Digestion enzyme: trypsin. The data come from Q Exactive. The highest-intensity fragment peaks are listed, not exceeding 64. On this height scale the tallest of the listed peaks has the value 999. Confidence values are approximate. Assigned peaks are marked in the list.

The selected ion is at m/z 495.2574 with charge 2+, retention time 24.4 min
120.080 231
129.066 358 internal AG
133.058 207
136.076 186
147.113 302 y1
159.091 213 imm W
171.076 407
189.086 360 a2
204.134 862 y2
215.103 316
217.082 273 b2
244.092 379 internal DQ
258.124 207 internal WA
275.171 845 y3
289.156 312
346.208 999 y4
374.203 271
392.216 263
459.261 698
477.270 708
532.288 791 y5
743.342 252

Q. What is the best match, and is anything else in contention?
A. TDQLWAAGK
Certainty: 0.99
Could also be: nothing close